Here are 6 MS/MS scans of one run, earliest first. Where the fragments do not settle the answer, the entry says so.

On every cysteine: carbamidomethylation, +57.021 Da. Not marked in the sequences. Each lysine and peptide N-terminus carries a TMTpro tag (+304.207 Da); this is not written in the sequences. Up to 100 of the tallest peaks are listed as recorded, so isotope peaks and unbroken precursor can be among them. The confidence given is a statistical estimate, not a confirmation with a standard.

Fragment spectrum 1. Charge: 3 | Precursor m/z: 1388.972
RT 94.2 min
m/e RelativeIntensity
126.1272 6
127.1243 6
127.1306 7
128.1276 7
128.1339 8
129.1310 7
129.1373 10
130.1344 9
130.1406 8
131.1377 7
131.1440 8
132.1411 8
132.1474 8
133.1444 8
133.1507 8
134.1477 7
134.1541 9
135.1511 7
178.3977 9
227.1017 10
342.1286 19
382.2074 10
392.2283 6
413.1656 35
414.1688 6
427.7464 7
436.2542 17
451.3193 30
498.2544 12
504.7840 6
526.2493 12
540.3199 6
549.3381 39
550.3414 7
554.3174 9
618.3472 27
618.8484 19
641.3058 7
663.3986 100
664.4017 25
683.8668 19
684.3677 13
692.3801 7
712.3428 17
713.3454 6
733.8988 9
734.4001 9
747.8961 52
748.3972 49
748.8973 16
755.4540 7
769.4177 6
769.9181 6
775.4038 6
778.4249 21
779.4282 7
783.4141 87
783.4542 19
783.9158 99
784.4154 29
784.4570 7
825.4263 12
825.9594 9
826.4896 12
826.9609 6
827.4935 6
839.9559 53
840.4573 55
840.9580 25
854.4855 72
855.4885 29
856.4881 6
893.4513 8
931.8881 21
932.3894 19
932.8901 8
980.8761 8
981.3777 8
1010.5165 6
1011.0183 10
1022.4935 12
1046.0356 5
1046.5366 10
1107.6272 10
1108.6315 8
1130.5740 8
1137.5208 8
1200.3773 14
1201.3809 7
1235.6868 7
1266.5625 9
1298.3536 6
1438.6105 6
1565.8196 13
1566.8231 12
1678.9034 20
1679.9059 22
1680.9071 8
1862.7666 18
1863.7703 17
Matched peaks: 126.1272: reporter, 127.1243: reporter, 127.1306: reporter, 128.1276: reporter, 128.1339: reporter, 129.1310: reporter, 129.1373: reporter, 130.1344: reporter, 130.1406: reporter, 131.1377: reporter, 131.1440: reporter, 132.1411: reporter, 132.1474: reporter, 133.1444: reporter, 133.1507: reporter, 134.1477: reporter, 134.1541: reporter, 135.1511: reporter, 227.1017: internal-PE, 342.1286: internal-PED, 382.2074: internal-PGVQ, 392.2283: b4^2, 413.1656: internal-PEDA, 414.1688: internal-PEDA iso1, 427.7464: b5^2, 436.2542: b1, 451.3193: y1, 504.7840: b7^2, 526.2493: internal-PEDAI, 549.3381: b2, 550.3414: b2 iso1, 554.3174: b8^2, 618.3472: b9^2, 618.8484: b9^2 iso1, 641.3058: internal-PGVQMQ, 663.3986: y3, 664.4017: y3 iso1, 683.8668: b10^2, 684.3677: b10^2 iso1, 747.8961: b11^2, 748.3972: b11^2 iso1, 748.8973: b11^2 iso2, 755.4540: a4, 778.4249: y4, 779.4282: y4 iso1, 783.4141: b12^2, 783.4542: b4, 783.9158: b12^2 iso1, 784.4154: b12^2 iso2, 784.4570: b4 iso1, 826.4896: a5, 827.4935: a5 iso1, 839.9559: b13^2, 840.4573: b13^2 iso1, 840.9580: b13^2 iso2, 854.4855: b5, 855.4885: b5 iso1, 856.4881: b5 iso2, 893.4513: y5, 931.8881: y14-98^2, 932.3894: y14-98^2 iso1, 932.8901: y14-98^2 iso2, 980.8761: y14^2, 981.3777: y14^2 iso1, 1010.5165: b16^2, 1011.0183: b16^2 iso1, 1022.4935: y6, 1046.0356: b17^2, 1046.5366: b17^2 iso1, 1107.6272: b8, 1108.6315: b8 iso1, 1137.5208: y7, 1235.6868: b9, 1266.5625: y8, 1438.6105: y10, 1565.8196: b12, 1566.8231: b12 iso1, 1678.9034: b13, 1679.9059: b13 iso1, 1680.9071: b13 iso2, 1862.7666: y14-98, 1863.7703: y14-98 iso1
ID: MLPHAPGVQMQAIPEDAIPEES(ph)GDEDEDDPDK at M+1, 99%
Bonds covered: 22 of 31
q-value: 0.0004
Source protein: Histone deacetylase 1 (HDAC1, Q13547)
Position in protein: 372-403

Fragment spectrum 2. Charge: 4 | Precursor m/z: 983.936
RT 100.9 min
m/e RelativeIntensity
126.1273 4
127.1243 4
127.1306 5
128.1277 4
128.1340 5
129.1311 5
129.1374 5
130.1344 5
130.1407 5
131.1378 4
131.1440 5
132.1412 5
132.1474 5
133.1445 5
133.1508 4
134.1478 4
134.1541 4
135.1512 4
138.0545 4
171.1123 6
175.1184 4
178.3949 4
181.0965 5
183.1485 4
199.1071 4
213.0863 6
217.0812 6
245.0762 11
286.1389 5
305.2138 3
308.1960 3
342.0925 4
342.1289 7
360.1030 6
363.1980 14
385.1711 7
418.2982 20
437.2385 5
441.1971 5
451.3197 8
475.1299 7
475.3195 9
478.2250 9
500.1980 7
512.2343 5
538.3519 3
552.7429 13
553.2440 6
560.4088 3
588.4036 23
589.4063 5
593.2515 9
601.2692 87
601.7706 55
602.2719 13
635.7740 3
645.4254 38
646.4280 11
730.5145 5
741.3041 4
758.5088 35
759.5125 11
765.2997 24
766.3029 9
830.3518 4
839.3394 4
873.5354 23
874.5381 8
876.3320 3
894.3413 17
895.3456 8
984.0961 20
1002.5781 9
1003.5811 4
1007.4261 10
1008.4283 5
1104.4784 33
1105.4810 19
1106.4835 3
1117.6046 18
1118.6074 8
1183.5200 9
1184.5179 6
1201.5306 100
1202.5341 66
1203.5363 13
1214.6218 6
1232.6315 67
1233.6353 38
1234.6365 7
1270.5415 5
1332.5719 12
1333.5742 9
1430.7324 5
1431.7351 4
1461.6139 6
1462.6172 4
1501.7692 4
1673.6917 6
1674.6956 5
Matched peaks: 126.1273: reporter, 127.1243: reporter, 127.1306: reporter, 128.1277: reporter, 128.1340: reporter, 129.1311: reporter, 129.1374: reporter, 130.1344: reporter, 130.1407: reporter, 131.1378: reporter, 131.1440: reporter, 132.1412: reporter, 132.1474: reporter, 133.1445: reporter, 133.1508: reporter, 134.1478: reporter, 134.1541: reporter, 135.1512: reporter, 171.1123: internal-GL, 175.1184: y1, 181.0965: internal-PT-18, 199.1071: internal-PT, 213.0863: internal-DP, 217.0812: internal-DT, 245.0762: internal-DE, 286.1389: internal-GID, 305.2138: whole tag, 308.1960: internal-PPL, 342.0925: internal-DED-18, 360.1030: internal-DED, 363.1980: y3, 385.1711: internal-DPTA, 418.2982: b1, 437.2385: internal-PPLE, 475.1299: internal-DEDD, 475.3195: b2, 478.2250: y4, 500.1980: internal-PTADD, 512.2343: internal-PLEGD, 552.7429: y10^2, 553.2440: y10^2 iso1, 560.4088: a3, 588.4036: b3, 589.4063: b3 iso1, 593.2515: y5, 601.2692: y11^2, 601.7706: y11^2 iso1, 602.2719: y11^2 iso2, 645.4254: b4, 646.4280: b4 iso1, 730.5145: a5, 758.5088: b5, 759.5125: b5 iso1, 765.2997: y7, 766.3029: y7 iso1, 873.5354: b6, 874.5381: b6 iso1, 876.3320: y8-18, 894.3413: y8, 895.3456: y8 iso1, 1002.5781: b7, 1003.5811: b7 iso1, 1007.4261: y9, 1008.4283: y9 iso1, 1104.4784: y10, 1105.4810: y10 iso1, 1106.4835: y10 iso2, 1117.6046: b8, 1118.6074: b8 iso1, 1183.5200: y11-18, 1184.5179: y11-18 iso1, 1201.5306: y11, 1202.5341: y11 iso1, 1203.5363: y11 iso2, 1214.6218: b9-18, 1232.6315: b9, 1233.6353: b9 iso1, 1234.6365: b9 iso2, 1332.5719: y12, 1333.5742: y12 iso1, 1430.7324: b11, 1431.7351: b11 iso1, 1461.6139: y13, 1462.6172: y13 iso1, 1501.7692: b12, 1673.6917: y15-98, 1674.6956: y15-98 iso1
ID: LGLGIDEDDPTADDTSAAVT(ph)EEMPPLEGDDDTSR at M+1, 80%; LGLGIDEDDPTADDTS(ph)AAVTEEMPPLEGDDDTSR at M+1, 15%
The site of the modification is ambiguous.
Source protein: Heat shock protein HSP 90-alpha (HSP90AA1, P07900)
Position in protein: 694-727

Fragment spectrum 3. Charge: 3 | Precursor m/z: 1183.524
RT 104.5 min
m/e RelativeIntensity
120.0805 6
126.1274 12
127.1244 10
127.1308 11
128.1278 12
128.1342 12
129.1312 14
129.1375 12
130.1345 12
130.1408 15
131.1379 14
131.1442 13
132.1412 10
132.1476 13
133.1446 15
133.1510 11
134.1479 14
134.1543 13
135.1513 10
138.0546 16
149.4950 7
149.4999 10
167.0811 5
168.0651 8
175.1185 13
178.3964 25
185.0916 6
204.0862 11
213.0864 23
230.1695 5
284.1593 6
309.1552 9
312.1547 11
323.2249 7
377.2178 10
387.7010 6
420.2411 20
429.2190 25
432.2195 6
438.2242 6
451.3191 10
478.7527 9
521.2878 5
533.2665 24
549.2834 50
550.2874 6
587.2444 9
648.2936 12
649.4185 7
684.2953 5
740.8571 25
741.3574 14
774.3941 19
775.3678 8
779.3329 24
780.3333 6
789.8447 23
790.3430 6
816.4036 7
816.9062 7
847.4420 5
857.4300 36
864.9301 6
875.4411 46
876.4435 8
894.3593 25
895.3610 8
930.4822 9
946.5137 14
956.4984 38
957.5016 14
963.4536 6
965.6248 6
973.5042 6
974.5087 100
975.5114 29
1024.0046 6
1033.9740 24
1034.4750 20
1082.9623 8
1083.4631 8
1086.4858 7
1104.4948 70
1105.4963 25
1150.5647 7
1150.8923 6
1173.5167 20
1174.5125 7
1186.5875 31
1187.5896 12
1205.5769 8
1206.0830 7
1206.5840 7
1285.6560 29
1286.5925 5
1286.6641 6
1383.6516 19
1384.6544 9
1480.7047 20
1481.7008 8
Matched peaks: 120.0805: imm. F, 126.1274: reporter, 127.1244: reporter, 127.1308: reporter, 128.1278: reporter, 128.1342: reporter, 129.1312: reporter, 129.1375: reporter, 130.1345: reporter, 130.1408: reporter, 131.1379: reporter, 131.1442: reporter, 132.1412: reporter, 132.1476: reporter, 133.1446: reporter, 133.1510: reporter, 134.1479: reporter, 134.1543: reporter, 135.1513: reporter, 167.0811: internal-PS-18, 175.1185: y1, 185.0916: internal-PS, 213.0864: internal-PD, 284.1593: internal-VPS, 312.1547: internal-VPD, 420.2411: b1, 432.2195: y3, 521.2878: a2, 533.2665: y4, 549.2834: b2, 550.2874: b2 iso1, 648.2936: y5, 740.8571: y13-98^2, 741.3574: y13-98^2 iso1, 774.3941: b4, 779.3329: y6, 780.3333: y6 iso1, 789.8447: y13^2, 790.3430: y13^2 iso1, 847.4420: a5, 857.4300: b5-18, 875.4411: b5, 876.4435: b5 iso1, 894.3593: y7, 895.3610: y7 iso1, 946.5137: a6, 956.4984: b6-18, 957.5016: b6-18 iso1, 974.5087: b6, 975.5114: b6 iso1, 1082.9623: y19-98^2, 1083.4631: y19-98^2 iso1, 1086.4858: y9-18, 1104.4948: y9, 1105.4963: y9 iso1, 1173.5167: y10-98, 1174.5125: y10-98 iso1, 1186.5875: b8, 1187.5896: b8 iso1, 1285.6560: b9, 1286.5925: y11-98, 1286.6641: b9 iso1, 1383.6516: y12-98, 1384.6544: y12-98 iso1, 1480.7047: y13-98, 1481.7008: y13-98 iso1
ID: DEPQTVPDVPSFGES(ph)PPLS(ph)PIDMDTQER at M+1, 75%; DEPQTVPDVPS(ph)FGESPPLS(ph)PIDMDTQER at M+1, 20%
The site of the modification is ambiguous.
Source protein: Transcription factor JunD (JUND, P17535)
Position in protein: 241-268

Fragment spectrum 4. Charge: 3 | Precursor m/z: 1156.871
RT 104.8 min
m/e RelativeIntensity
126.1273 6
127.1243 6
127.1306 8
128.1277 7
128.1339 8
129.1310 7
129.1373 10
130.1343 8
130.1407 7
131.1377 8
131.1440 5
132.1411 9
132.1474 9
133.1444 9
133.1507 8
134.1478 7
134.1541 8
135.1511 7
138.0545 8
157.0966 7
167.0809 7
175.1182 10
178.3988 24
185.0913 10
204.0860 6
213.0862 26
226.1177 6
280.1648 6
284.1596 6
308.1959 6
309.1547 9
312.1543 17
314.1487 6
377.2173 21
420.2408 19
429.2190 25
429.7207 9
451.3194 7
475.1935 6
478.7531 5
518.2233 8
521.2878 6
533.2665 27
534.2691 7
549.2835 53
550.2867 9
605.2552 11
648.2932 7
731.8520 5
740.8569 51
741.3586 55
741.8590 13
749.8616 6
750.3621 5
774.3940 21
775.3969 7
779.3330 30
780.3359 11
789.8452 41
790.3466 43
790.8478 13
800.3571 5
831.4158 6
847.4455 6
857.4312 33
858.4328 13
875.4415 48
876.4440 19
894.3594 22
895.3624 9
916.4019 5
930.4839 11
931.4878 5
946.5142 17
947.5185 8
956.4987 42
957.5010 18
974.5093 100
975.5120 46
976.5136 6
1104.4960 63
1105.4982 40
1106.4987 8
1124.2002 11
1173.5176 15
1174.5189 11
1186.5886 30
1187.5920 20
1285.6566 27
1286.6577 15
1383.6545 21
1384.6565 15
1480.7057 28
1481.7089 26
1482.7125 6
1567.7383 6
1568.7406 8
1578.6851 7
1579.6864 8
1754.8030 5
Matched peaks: 126.1273: reporter, 127.1243: reporter, 127.1306: reporter, 128.1277: reporter, 128.1339: reporter, 129.1310: reporter, 129.1373: reporter, 130.1343: reporter, 130.1407: reporter, 131.1377: reporter, 131.1440: reporter, 132.1411: reporter, 132.1474: reporter, 133.1444: reporter, 133.1507: reporter, 134.1478: reporter, 134.1541: reporter, 135.1511: reporter, 157.0966: internal-PS-28, 167.0809: internal-PS-18, 175.1182: y1, 185.0913: internal-PS, 213.0862: internal-PD, 226.1177: internal-PQ, 284.1596: internal-VPS, 308.1959: internal-PPL, 312.1543: internal-VPD, 420.2408: b1, 475.1935: internal-PPLS(ph), 518.2233: internal-PSFGE, 521.2878: a2, 533.2665: y4, 534.2691: y4 iso1, 549.2835: b2, 550.2867: b2 iso1, 605.2552: internal-PSFGES, 648.2932: y5, 740.8569: y13-98^2, 741.3586: y13-98^2 iso1, 741.8590: y13-98^2 iso2, 774.3940: b4, 775.3969: b4 iso1, 779.3330: y6, 780.3359: y6 iso1, 789.8452: y13^2, 790.3466: y13^2 iso1, 790.8478: y13^2 iso2, 847.4455: a5, 857.4312: b5-18, 858.4328: b5-18 iso1, 875.4415: b5, 876.4440: b5 iso1, 894.3594: y7, 895.3624: y7 iso1, 946.5142: a6, 947.5185: a6 iso1, 956.4987: b6-18, 957.5010: b6-18 iso1, 974.5093: b6, 975.5120: b6 iso1, 976.5136: b6 iso2, 1104.4960: y9, 1105.4982: y9 iso1, 1106.4987: y9 iso2, 1173.5176: y10-98, 1174.5189: y10-98 iso1, 1186.5886: b8, 1187.5920: b8 iso1, 1285.6566: b9, 1286.6577: b9 iso1, 1383.6545: y12-98, 1384.6565: y12-98 iso1, 1480.7057: y13-98, 1481.7089: y13-98 iso1, 1482.7125: y13-98 iso2, 1567.7383: y14-98, 1568.7406: y14-98 iso1, 1578.6851: y13, 1579.6864: y13 iso1
ID: DEPQTVPDVPSFGESPPLS(ph)PIDMDTQER at M+1, 99%
Bonds covered: 14 of 27
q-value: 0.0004
Source protein: Transcription factor JunD (JUND, P17535)
Position in protein: 241-268

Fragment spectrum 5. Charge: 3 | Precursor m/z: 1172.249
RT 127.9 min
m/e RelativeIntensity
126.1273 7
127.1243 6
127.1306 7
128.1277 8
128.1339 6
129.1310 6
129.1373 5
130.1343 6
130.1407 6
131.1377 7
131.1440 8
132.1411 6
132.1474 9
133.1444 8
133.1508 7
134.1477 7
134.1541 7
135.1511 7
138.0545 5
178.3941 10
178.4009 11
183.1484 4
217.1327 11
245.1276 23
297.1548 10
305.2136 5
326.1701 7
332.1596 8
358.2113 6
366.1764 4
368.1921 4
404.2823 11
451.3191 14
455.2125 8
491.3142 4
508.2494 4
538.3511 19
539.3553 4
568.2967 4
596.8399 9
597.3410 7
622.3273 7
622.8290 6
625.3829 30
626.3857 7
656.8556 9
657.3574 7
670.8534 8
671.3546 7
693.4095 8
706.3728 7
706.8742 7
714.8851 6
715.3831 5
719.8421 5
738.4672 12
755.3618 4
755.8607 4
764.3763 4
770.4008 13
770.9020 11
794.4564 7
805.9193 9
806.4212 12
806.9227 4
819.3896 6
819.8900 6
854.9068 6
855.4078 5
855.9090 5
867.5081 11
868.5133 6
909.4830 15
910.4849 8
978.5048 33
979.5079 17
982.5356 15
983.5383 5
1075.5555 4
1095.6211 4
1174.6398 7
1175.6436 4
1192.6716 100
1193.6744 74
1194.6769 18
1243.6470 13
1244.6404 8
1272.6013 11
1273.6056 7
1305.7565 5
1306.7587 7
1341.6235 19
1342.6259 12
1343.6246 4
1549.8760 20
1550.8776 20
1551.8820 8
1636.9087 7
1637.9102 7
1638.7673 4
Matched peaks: 126.1273: reporter, 127.1243: reporter, 127.1306: reporter, 128.1277: reporter, 128.1339: reporter, 129.1310: reporter, 129.1373: reporter, 130.1343: reporter, 130.1407: reporter, 131.1377: reporter, 131.1440: reporter, 132.1411: reporter, 132.1474: reporter, 133.1444: reporter, 133.1508: reporter, 134.1477: reporter, 134.1541: reporter, 135.1511: reporter, 217.1327: internal-PF-28, 245.1276: internal-PF, 297.1548: internal-PAQ, 305.2136: whole tag, 326.1701: internal-PLD, 332.1596: internal-SPF, 358.2113: internal-PFI, 368.1921: internal-PAQA, 404.2823: b1, 451.3191: y1, 455.2125: internal-PLDE, 491.3142: b2, 538.3511: y2, 539.3553: y2 iso1, 568.2967: internal-PLDEL, 596.8399: y8^2, 597.3410: y8^2 iso1, 625.3829: y3, 626.3857: y3 iso1, 693.4095: b4, 738.4672: y4, 794.4564: b5, 867.5081: y5, 868.5133: y5 iso1, 909.4830: b6, 910.4849: b6 iso1, 978.5048: b7-98, 979.5079: b7-98 iso1, 982.5356: y6, 983.5383: y6 iso1, 1075.5555: b8-98, 1095.6211: y7, 1192.6716: y8, 1193.6744: y8 iso1, 1194.6769: y8 iso2, 1272.6013: b9, 1273.6056: b9 iso1, 1305.7565: y9, 1306.7587: y9 iso1, 1341.6235: b10-98, 1342.6259: b10-98 iso1, 1343.6246: b10-98 iso2, 1549.8760: y11, 1550.8776: y11 iso1, 1551.8820: y11 iso2, 1636.9087: y12, 1637.9102: y12 iso1
ID: VSTTTDS(ph)PVS(ph)PAQAASPFIPLDELSSK at M+1, 99%
Bonds covered: 17 of 26
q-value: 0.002
Source protein: PPP2R1A-PPP2R2A-interacting phosphatase regulator 1 (PABIR1, Q96E09)
Position in protein: 261-287

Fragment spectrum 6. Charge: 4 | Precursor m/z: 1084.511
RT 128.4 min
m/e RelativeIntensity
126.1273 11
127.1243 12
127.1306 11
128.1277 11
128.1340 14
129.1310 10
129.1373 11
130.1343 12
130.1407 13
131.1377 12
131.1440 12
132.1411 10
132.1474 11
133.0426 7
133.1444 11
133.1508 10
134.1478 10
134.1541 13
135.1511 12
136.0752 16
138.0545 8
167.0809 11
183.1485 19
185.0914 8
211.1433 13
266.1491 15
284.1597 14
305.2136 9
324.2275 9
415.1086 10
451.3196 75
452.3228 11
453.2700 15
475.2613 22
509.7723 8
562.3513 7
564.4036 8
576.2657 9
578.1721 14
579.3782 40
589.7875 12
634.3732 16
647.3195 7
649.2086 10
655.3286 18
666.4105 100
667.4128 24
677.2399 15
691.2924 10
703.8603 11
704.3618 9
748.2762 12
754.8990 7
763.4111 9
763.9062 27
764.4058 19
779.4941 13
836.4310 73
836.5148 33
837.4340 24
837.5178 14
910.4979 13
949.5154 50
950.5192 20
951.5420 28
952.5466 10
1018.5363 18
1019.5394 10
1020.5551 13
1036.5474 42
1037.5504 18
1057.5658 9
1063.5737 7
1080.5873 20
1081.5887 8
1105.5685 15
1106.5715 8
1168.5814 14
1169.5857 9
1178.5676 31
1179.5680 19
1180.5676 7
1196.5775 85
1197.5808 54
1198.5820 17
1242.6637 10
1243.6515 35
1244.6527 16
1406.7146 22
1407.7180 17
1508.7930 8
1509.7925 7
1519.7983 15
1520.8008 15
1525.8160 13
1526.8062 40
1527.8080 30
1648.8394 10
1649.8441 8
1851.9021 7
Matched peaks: 126.1273: reporter, 127.1243: reporter, 127.1306: reporter, 128.1277: reporter, 128.1340: reporter, 129.1310: reporter, 129.1373: reporter, 130.1343: reporter, 130.1407: reporter, 131.1377: reporter, 131.1440: reporter, 132.1411: reporter, 132.1474: reporter, 133.0426: imm. C(cam), 133.1444: reporter, 133.1508: reporter, 134.1478: reporter, 134.1541: reporter, 135.1511: reporter, 136.0752: imm. Y, 167.0809: internal-PS-18, 183.1485: internal-PL-28, 185.0914: internal-PS, 211.1433: internal-PL, 266.1491: internal-VPS-18, 284.1597: internal-VPS, 305.2136: whole tag, 324.2275: internal-PLL, 451.3196: y1, 452.3228: y1 iso1, 453.2700: internal-PLLE, 562.3513: y2-17, 576.2657: internal-PSVYE, 579.3782: y2, 634.3732: b3, 655.3286: internal-PLLESD, 666.4105: y3, 667.4128: y3 iso1, 691.2924: internal-PSVYEN(deam), 754.8990: y11-18^2, 763.9062: y11^2, 764.4058: y11^2 iso1, 779.4941: y4, 836.4310: b5, 836.5148: y5, 837.4340: b5 iso1, 837.5178: y5 iso1, 949.5154: b6, 950.5192: b6 iso1, 951.5420: y6, 952.5466: y6 iso1, 1018.5363: b7-18, 1019.5394: b7-18 iso1, 1036.5474: b7, 1037.5504: b7 iso1, 1080.5873: y7, 1081.5887: y7 iso1, 1168.5814: a8, 1169.5857: a8 iso1, 1178.5676: b8-18, 1179.5680: b8-18 iso1, 1180.5676: b8-18 iso2, 1196.5775: b8, 1197.5808: b8 iso1, 1198.5820: b8 iso2, 1243.6515: y8, 1244.6527: y8 iso1, 1406.7146: b10, 1407.7180: b10 iso1, 1508.7930: y11-18, 1509.7925: y11-18 iso1, 1519.7983: b11, 1520.8008: b11 iso1, 1526.8062: y11, 1527.8080: y11 iso1, 1648.8394: b12, 1649.8441: b12 iso1
ID: TLDSDISCPLLESDLAY(ph)SDDDVPSVYEN(deam)GLSQK, 90%
Bonds covered: 17 of 32
Source protein: ATPase family AAA domain-containing protein 2 (ATAD2, Q6PL18)
Position in protein: 734-766

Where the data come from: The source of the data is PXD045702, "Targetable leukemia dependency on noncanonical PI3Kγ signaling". Sampled organism(s): Homo sapiens. The sample: extract: phosphopeptide enrichment (Fe-NTA). The enzyme used for digestion was trypsin. Fragmentation by HCD; spectra measured on Orbitrap Fusion Lumos.